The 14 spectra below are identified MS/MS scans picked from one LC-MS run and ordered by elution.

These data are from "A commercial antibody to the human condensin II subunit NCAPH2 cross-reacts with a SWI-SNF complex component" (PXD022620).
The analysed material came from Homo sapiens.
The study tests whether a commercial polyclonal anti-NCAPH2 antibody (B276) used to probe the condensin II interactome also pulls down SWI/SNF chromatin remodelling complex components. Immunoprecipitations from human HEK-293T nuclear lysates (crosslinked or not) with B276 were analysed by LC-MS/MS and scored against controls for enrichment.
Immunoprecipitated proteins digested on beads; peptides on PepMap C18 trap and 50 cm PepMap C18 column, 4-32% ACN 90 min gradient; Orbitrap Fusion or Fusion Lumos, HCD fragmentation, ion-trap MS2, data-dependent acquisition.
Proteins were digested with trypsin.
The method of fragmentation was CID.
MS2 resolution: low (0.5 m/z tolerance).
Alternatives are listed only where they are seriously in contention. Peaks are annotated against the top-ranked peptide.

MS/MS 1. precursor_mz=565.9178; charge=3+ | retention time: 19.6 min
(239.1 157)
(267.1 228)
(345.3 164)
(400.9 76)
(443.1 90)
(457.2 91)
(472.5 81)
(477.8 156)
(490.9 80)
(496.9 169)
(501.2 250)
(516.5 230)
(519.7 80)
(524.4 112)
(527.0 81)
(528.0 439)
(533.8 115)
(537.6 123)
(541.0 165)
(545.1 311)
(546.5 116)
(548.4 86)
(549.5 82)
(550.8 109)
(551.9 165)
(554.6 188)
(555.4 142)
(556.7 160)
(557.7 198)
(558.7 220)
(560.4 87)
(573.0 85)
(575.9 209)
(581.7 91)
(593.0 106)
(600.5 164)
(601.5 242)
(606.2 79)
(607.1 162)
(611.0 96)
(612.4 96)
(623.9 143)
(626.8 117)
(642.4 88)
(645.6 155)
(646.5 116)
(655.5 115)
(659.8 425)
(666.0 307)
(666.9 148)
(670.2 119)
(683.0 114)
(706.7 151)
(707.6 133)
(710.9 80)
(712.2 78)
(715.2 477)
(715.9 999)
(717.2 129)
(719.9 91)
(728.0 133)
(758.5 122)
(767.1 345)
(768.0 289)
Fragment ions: y8 2+ 472.5 | y10 2+ 601.5 | y11 2+ 666.0 | y12 2+ 715.2 | y13 2+ 767.1 | b2 267.1 | b5-H2O 606.2 | a2 239.1
Sequence: YCVEEEEKAAEMHK
Probability: 90%
Runners-up: none

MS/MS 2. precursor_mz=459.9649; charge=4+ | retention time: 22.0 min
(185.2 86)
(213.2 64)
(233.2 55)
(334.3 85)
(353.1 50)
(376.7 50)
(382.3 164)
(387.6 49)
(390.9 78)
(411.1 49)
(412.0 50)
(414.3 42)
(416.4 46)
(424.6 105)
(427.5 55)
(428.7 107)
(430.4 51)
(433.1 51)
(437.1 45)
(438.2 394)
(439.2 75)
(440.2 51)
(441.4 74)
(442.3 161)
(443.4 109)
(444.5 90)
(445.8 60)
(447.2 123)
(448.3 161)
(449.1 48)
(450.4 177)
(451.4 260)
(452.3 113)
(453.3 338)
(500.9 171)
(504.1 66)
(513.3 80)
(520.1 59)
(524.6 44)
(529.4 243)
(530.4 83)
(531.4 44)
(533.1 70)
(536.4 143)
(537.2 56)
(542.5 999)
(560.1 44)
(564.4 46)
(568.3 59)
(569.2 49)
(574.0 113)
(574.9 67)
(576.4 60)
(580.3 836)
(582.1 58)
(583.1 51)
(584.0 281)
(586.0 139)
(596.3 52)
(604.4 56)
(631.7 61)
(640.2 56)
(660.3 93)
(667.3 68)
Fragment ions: y9 2+ 500.9 | y10 2+ 529.4 | y11 2+ 586.0 | y15 3+ 542.5 | y16 3+ 580.3 | b2 213.2 | b5 536.4 | b6 667.3 | b4-H2O 447.2 | a2 185.2 | b6 2+ or y9 3+ 334.3 | b5 isotope 537.2
Sequence: VLDHAMIGPEGTDNCHK
Probability: 90%
Runners-up: none

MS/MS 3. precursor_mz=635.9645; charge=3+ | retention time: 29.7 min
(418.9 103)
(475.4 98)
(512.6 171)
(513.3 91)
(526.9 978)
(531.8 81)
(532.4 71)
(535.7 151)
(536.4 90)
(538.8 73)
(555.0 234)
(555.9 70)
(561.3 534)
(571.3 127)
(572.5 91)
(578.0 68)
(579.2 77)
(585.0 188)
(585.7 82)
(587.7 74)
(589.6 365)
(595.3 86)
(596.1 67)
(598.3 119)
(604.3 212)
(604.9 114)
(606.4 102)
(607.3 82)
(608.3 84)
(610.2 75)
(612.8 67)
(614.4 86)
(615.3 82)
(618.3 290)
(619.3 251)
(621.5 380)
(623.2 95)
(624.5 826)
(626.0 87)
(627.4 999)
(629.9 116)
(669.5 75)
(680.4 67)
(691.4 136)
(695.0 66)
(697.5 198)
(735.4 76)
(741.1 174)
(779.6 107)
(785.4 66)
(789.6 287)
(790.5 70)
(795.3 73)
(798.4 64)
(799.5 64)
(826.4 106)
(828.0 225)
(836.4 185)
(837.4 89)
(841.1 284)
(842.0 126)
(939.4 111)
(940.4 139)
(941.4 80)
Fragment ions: y5 606.4 | y6 735.4 | y7 836.4 | y7 2+ 418.9 | y8 2+ 475.4 | y9 2+ 531.8 | y10 2+ 589.6 | y12 2+ 697.5 | y13 2+ 741.1 | y14 2+ 789.6 | y15 2+ 841.1 | y15 3+ 561.3 | b5 513.3 | b10 2+ 535.7 | b10-H2O 2+ or y14 3+ 526.9 | y7 isotope 837.4
Sequence: QPCPSESDIITEEDKSK
Probability: 90%
Runners-up: none

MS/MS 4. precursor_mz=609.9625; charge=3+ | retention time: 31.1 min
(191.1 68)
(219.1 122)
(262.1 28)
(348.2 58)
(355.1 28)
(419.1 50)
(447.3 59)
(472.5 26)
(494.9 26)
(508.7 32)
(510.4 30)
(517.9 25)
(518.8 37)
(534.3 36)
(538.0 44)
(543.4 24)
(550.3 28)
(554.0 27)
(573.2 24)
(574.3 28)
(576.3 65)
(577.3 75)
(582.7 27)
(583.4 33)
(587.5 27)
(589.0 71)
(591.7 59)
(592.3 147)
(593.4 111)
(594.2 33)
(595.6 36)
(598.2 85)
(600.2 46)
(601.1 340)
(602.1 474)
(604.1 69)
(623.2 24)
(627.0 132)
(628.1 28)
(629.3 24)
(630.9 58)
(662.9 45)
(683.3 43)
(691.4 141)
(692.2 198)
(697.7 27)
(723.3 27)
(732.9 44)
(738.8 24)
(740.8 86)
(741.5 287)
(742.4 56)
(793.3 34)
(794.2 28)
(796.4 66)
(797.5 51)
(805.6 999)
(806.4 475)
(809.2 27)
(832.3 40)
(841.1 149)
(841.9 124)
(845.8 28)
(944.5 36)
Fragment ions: y9 2+ 518.8 | y11 2+ 627.0 | y12 2+ 691.4 | y13 2+ 740.8 | y14 2+ 805.6 | y15 2+ 841.1 | b2 219.1 | b3 348.2 | b4 447.3 | b5 576.3 | a2 191.1
Sequence: FAEVECLAESHQHLSK
Probability: 90%
Runners-up: none

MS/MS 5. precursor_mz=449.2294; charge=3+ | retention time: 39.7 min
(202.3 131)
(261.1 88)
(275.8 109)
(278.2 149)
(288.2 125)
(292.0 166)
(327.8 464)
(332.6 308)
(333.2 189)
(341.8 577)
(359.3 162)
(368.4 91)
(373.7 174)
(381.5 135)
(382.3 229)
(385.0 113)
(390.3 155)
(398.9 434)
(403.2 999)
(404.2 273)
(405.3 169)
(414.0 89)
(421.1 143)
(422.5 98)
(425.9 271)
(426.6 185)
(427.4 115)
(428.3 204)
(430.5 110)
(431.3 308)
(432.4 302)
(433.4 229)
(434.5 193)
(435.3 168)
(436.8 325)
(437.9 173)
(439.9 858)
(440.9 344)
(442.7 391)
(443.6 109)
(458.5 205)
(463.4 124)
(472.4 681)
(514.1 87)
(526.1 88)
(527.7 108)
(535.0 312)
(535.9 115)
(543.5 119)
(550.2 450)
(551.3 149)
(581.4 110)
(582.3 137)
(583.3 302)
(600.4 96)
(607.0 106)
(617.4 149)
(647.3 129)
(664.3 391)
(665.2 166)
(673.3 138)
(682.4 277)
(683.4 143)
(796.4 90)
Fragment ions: y3 403.2 | y3 2+ 202.3 | y4 550.2 | y4 2+ 275.8 | y5 664.3 | y5 2+ 332.6 | y6 2+ 382.3 | b5 583.3 | b6 682.4 | b6 2+ 341.8 | b7 796.4 | b7 2+ 398.9 | b8 2+ 472.4 | y2-H2O 288.2 | y3 isotope 404.2 | y4 isotope 551.3 | y5 isotope 665.2 | b6 isotope 683.4
Sequence: GKYYAVNFPMR
Probability: 90%
Runners-up: none
Intensity explained: 40%
Bonds covered: 4 of 10
Order taken from the database: G1-A5, P9-R11

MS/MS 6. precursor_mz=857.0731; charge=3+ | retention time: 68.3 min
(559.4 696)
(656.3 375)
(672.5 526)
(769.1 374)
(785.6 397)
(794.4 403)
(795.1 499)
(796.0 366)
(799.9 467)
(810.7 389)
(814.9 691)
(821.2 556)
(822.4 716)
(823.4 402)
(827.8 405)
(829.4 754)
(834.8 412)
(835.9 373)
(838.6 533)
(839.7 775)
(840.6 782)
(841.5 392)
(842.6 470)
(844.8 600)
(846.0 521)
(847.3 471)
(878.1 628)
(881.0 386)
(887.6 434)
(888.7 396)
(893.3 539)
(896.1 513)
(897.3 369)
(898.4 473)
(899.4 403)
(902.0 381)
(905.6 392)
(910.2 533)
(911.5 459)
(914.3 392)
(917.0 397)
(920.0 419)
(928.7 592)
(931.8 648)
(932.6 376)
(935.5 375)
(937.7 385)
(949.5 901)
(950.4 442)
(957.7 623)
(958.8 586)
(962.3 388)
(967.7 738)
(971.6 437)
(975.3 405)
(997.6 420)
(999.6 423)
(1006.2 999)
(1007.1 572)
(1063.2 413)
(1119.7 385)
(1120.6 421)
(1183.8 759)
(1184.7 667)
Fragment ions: y5 559.4 | y6 672.5 | y7 785.6 | y8 914.3 | y9 971.6 | y18 2+ 957.7 | b5 656.3 | b14 2+ 799.9 | b17 2+ 949.5 | b18 2+ 1006.2 | b19 2+ 1063.2 | b20 2+ 1119.7 | b21 2+ 1183.8
Sequence: EHNFQPGDNVEVCEGELINLQGK
Probability: 90%
Runners-up: none

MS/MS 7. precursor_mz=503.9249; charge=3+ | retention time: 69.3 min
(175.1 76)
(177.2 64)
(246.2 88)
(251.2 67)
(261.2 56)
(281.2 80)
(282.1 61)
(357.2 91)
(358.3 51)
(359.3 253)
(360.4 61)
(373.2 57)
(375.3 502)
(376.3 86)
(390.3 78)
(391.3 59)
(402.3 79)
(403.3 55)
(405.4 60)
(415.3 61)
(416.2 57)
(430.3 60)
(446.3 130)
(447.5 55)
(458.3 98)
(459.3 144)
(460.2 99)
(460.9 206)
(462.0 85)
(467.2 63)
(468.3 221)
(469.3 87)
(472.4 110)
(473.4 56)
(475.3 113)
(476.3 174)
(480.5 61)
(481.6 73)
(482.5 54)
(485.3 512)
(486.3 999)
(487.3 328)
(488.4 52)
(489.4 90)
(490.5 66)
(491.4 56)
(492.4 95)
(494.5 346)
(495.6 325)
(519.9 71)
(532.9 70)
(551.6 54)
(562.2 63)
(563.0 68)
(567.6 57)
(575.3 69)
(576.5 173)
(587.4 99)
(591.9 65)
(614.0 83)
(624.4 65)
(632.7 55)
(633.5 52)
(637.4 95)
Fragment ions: y1 175.1 | y2 246.2 | y3 359.3 | y4 472.4 | y5 587.4 | y8 2+ 468.3 | y12 3+ 485.3 | b4 446.3 | b5 575.3 | b10 2+ 576.5 | y3 isotope 360.4
Sequence: GKFLEMCNDLLAR
Probability: 90%
Runners-up: none

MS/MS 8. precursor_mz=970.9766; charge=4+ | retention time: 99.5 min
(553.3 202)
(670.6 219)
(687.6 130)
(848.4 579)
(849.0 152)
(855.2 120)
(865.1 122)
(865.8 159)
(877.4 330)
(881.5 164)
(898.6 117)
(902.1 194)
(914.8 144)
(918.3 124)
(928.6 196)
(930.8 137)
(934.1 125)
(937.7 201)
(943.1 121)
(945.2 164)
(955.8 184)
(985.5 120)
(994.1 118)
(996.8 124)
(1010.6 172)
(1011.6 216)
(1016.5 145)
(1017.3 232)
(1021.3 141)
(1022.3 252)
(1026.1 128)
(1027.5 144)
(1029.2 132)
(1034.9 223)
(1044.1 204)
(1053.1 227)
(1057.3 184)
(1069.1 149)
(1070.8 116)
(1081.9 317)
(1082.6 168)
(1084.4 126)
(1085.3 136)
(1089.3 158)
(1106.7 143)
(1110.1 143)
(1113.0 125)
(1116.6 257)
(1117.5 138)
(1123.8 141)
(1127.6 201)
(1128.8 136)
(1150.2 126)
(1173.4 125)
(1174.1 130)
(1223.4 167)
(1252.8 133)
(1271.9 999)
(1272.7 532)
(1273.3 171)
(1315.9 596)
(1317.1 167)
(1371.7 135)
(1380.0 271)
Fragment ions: y8 918.3 | y17 2+ 930.8 | y22 2+ 1223.4 | y23 2+ 1271.9 | y23 3+ 848.4 | y24 3+ 877.4 | b9 1010.6 | b10 1123.8 | b11 1252.8 | b12 2+ 670.6 | b18 2+ 1011.6
Sequence: LKNLLTDVLLESPVDGWQVVEAQGEDNMETEHGSK
Probability: 90%
Runners-up: none
Intensity explained: 25%
Bonds covered: 7 of 34
Order taken from the database: L1-L9, V14-Q18, V19-N27, M28-K35

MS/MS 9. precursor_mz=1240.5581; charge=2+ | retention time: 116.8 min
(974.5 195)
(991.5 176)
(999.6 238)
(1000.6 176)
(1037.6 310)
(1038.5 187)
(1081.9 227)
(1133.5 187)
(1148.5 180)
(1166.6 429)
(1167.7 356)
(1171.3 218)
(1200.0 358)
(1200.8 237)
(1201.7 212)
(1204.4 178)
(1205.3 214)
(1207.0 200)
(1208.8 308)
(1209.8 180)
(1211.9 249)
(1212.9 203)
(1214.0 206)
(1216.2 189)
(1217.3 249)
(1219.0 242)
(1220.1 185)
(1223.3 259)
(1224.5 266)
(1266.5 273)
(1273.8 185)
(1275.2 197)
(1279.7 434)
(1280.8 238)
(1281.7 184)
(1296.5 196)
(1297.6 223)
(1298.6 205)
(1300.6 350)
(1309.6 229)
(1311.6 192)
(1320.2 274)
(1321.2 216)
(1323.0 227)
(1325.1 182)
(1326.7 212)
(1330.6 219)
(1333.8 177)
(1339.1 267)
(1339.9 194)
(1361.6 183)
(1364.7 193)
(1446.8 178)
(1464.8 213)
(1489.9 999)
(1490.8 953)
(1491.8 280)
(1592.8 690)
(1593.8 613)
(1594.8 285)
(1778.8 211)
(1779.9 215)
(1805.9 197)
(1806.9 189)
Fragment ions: y9 1037.6 | y10 1166.6 | y11 1279.7 | y13 1489.9 | y14 1592.8 | y15 1778.8 | b9 991.5 | b9-NH3 974.5 | y9 isotope 1038.5 | y10 isotope 1167.7 | y11 isotope 1280.8 | y13 isotope 1490.8 | y14 isotope 1593.8 | y15 isotope 1779.9
Sequence: NTGDADQWCPLLETLTDAEMEK
Probability: 90%
Runners-up: none

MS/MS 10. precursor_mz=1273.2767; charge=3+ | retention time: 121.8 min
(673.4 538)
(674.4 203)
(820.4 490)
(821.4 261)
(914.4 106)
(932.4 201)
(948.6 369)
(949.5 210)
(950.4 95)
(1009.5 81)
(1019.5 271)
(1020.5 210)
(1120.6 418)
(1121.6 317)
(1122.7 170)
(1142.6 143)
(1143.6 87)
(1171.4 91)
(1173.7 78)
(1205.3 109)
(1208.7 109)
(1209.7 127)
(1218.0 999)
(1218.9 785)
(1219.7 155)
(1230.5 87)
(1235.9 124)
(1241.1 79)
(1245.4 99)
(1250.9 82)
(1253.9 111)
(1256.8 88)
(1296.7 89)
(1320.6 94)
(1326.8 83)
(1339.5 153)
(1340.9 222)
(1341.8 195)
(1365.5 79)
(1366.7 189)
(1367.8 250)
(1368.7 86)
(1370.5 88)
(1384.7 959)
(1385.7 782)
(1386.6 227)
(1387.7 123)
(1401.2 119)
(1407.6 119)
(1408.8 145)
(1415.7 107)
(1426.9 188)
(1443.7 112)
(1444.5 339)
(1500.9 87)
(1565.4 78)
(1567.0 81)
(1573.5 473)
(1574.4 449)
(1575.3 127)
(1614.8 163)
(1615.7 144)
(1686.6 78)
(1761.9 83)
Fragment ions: y7 673.4 | y8 820.4 | y9 948.6 | y10 1019.5 | y11 1120.6 | y13 1320.6 | y14 1407.6 | y24 2+ 1218.0 | y28 2+ 1443.7 | b8 932.4 | b10 1142.6 | b12 1384.7 | b29 2+ 1573.5 | y24-H2O 2+ 1208.7 | b8-H2O 914.4 | b12-H2O 1366.7 | b27-H2O 2+ 1426.9 | y7 isotope 674.4 | y8 isotope 821.4 | y9 isotope 949.5 | y10 isotope 1020.5 | y11 isotope 1121.6 | b10 isotope 1143.6 | b12 isotope 1385.7
Sequence: VTEDENDEPIEIPSEDDGTVLLSTVTAQFPGACGLR
Probability: 90%
Runners-up: none

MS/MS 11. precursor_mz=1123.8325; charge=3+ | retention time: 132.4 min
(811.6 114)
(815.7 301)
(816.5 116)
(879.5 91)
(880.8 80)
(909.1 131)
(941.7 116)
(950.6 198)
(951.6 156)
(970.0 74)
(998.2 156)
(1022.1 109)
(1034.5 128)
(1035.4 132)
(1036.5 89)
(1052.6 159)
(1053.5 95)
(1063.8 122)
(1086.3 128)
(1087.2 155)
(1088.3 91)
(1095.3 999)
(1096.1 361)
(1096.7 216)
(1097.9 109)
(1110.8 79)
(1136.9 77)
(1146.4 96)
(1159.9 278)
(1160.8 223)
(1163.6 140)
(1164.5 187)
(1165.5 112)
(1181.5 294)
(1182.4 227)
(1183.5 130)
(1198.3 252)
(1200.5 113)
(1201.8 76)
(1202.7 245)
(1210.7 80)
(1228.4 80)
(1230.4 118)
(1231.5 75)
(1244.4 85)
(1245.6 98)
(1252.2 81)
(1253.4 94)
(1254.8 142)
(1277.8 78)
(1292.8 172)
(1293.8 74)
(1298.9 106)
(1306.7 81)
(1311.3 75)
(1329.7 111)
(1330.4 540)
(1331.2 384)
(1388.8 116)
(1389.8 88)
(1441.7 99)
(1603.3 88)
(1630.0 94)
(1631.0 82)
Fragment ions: y7 879.5 | y8 950.6 | y9 1063.8 | y12 1388.8 | y19 2+ 1095.3 | y20 2+ 1159.9 | b9 1052.6 | b10 1181.5 | b21 2+ 1210.7 | b9-H2O 1034.5 | b9-NH3 1035.4 | b10-H2O 1163.6 | b10-NH3 1164.5 | b21-H2O 2+ 1201.8 | b9-NH3 isotope 1036.5 | b9 isotope 1053.5 | b10-NH3 isotope 1165.5 | b10 isotope 1182.4 | y12 isotope 1389.8
Sequence: GFSDEDNTWEPEENLDCPDLIAEFLQSQK
Probability: 90%
Runners-up: none

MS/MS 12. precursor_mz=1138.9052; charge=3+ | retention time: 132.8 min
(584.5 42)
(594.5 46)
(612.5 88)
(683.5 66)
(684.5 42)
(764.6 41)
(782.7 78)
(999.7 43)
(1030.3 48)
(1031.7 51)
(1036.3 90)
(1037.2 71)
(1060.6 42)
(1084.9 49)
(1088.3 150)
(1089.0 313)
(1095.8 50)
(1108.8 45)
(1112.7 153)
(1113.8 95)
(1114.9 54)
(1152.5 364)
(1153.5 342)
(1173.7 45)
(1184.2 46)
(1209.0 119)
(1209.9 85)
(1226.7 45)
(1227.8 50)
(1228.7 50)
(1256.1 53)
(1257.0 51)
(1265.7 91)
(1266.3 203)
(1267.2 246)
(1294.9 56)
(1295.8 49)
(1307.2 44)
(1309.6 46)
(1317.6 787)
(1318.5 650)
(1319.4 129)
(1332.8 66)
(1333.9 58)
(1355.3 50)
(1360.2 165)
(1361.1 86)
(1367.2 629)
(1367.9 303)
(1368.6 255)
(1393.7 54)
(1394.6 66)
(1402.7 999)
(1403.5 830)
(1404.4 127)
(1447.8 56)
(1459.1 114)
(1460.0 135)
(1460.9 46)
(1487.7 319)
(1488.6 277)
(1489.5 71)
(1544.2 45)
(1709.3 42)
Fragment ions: y8 1031.7 | y11 1332.8 | y12 1447.8 | y21 2+ 1152.5 | y22 2+ 1209.0 | y23 2+ 1265.7 | y24 2+ 1317.6 | y25 2+ 1367.2 | y26 2+ 1402.7 | y27 2+ 1459.1 | y28 2+ 1487.7 | b7 612.5 | b11 999.7 | b12 1112.7 | b15 1367.9 | y10-H2O 1227.8 | y10-NH3 1228.7 | b7-H2O 594.5 | b9-H2O 764.6 | b28-H2O 2+ 1360.2 | b12 isotope 1113.8 | y11 isotope 1333.9
Sequence: AAGELGIAVCNIPSAAVEETADSTICHILNLYR
Probability: 90%
Runners-up: none

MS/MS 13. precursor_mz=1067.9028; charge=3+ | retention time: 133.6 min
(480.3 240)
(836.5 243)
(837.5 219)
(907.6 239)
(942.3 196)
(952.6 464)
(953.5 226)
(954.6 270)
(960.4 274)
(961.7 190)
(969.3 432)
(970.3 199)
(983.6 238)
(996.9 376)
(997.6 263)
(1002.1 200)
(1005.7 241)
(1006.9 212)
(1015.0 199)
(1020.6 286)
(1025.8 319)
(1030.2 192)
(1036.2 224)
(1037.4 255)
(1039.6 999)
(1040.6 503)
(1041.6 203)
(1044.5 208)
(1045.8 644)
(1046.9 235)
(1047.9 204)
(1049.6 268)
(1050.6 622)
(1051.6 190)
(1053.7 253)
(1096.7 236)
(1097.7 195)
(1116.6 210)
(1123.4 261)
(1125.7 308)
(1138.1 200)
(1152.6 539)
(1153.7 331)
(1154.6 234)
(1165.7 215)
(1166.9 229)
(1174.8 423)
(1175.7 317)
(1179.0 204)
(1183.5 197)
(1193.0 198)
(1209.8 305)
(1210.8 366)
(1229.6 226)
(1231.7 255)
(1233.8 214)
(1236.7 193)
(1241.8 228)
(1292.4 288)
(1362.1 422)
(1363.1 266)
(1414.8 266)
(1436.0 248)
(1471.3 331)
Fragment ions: y4 480.3 | y8 952.6 | y9 1039.6 | y10 1152.6 | y18 2+ 996.9 | y19 2+ 1053.7 | y21 2+ 1174.8 | b9 983.6 | b10 1096.7 | b11 1209.8 | b18 2+ 969.3 | b19 2+ 1025.8 | b21 2+ 1125.7 | b22 2+ 1183.5 | b25 2+ 1362.1 | b27 2+ 1471.3 | b8-H2O 836.5 | y8 isotope 953.5 | y9 isotope 1040.6 | b10 isotope 1097.7 | y10 isotope 1153.7
Sequence: LVNLISTLEILNLEDQGALLSDDEIFASR
Probability: 90%
Runners-up: none
Intensity explained: 41%
Bonds covered: 11 of 28
Order taken from the database: L1-L8, N12-A18, D23-I25, F26-A27, S28-R29

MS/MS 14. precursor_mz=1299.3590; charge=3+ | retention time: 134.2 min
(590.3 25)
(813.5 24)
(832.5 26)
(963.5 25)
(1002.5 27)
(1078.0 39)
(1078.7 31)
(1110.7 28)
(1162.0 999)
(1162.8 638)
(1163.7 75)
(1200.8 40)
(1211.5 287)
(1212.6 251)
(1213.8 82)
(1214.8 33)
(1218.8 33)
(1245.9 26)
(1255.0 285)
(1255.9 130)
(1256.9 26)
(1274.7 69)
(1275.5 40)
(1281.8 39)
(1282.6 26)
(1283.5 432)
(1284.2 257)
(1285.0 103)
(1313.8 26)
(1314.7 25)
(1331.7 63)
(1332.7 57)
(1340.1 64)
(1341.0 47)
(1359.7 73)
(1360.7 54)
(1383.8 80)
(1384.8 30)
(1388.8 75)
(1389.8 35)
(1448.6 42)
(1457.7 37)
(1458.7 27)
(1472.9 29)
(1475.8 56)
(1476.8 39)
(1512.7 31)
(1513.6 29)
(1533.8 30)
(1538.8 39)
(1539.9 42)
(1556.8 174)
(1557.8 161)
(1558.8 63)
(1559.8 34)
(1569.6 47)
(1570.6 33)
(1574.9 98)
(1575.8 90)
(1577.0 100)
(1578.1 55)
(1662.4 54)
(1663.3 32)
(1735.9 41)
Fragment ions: y11 1359.7 | y12 1472.9 | y21 2+ 1162.0 | y23 2+ 1255.0 | y24 2+ 1283.5 | y29 2+ 1577.0 | b12 1331.7 | b13 1388.8 | b14 1475.8 | b15 1574.9 | y6-NH3 813.5 | b12-H2O 1313.8 | b14-H2O 1457.7 | b15-H2O 1556.8 | y22 2+ or y34-H2O 3+ 1211.5 | b12-H2O isotope 1314.7 | b12 isotope 1332.7 | b13 isotope 1389.8 | b14-H2O isotope 1458.7 | b14 isotope 1476.8 | b15-H2O isotope 1557.8 | b15 isotope 1575.8
Sequence: FVDVLGLEEESLGSVPAPACALLLLFPLTAQHENFR
Probability: 90%
Runners-up: none